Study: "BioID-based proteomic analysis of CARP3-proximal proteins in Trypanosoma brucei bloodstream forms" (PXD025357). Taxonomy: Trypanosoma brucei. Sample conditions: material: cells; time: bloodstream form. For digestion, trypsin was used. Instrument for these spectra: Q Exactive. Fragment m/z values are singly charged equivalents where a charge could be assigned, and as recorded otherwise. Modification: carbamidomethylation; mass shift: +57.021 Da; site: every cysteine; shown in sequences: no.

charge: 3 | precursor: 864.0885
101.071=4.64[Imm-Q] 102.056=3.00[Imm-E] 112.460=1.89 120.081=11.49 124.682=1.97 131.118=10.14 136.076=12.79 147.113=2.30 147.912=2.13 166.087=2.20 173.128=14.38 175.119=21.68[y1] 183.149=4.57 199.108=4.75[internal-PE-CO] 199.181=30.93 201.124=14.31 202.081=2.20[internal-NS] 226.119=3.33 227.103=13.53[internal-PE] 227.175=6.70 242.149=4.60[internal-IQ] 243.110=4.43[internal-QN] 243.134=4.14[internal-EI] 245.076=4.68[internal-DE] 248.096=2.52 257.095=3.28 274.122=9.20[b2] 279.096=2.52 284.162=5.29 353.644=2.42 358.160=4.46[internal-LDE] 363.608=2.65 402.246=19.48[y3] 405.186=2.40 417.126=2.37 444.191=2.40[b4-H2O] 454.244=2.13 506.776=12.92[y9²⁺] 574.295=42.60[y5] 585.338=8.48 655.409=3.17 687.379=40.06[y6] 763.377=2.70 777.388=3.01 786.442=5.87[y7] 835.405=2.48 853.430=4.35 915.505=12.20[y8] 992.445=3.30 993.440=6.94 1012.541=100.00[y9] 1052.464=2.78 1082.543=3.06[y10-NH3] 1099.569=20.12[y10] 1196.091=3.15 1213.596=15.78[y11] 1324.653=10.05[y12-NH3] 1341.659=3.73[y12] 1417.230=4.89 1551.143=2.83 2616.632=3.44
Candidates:
1. LCTSVSMLDEIQNSPEVLGDQVR (99%)
Molecular formula: C107H180N30O40S2 | Calculated mass: 2589.2415 Da | Precursor mass error: +0.9 ppm | Matched intensity: 65%